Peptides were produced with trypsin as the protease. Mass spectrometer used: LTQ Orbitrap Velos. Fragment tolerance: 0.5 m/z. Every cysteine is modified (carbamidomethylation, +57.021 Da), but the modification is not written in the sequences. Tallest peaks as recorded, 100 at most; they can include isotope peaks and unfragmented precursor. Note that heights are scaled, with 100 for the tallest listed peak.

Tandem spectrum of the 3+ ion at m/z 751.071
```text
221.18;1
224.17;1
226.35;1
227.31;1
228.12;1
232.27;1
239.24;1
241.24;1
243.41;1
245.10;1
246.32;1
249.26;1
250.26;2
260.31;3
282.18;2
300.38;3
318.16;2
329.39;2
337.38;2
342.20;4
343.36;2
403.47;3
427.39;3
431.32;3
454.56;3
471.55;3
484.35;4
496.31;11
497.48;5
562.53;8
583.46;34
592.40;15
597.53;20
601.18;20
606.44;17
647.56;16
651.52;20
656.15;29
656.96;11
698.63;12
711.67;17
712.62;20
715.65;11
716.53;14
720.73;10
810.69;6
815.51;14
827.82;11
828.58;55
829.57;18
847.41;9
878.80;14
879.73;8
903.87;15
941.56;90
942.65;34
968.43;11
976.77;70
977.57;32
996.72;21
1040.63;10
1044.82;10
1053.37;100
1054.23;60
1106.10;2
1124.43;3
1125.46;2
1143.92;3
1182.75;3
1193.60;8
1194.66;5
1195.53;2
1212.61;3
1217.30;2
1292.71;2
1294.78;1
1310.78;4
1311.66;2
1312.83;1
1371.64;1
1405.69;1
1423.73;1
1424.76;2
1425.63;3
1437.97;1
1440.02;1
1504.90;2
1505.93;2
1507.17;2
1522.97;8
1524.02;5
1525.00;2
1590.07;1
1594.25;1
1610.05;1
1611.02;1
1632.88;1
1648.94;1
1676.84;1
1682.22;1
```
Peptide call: EGLPVTADKNWVIVKPDEIQ
Estimated confidence: 99%
Mods: none; Formula: C102H163N25O32; Calculated mass: 2250.1896 Da; Bonds covered: 11 of 19; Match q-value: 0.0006; Order taken from the database: E1-L3, P4-V5, A7-W11, D17-E18
Interpreted peaks:
| m/z | ion |
|---|---|
| 260.31 | y2 |
| 601.18 | y5 |
| 828.58 | y7 |
| 941.56 | y8 |
| 471.55 | y8++ |
| 1040.63 | y9 |
| 827.82 | y14++ |
| 878.80 | y15++ |
| 976.77 | y17++ |
| 651.52 | y17+++ |
| 300.38 | b3 |
| 496.31 | b5 |
| 606.44 | b11++ |
| 1310.78 | b12 |
| 656.15 | b12++ |
| 712.62 | b13++ |
| 1522.97 | b14 |
| 583.46 | b16+++ |
| 996.72 | b18++ |
| 1053.37 | b19++ |
| 1193.60 | b11-H2O |
| 1292.71 | b12-H2O |
| 597.53 | b6 or b11-H2O++ |
| 497.48 | b5 isotope |
| 829.57 | y7 isotope |
| 942.65 | y8 isotope |
| 1311.66 | b12 isotope |
| 1524.02 | b14 isotope |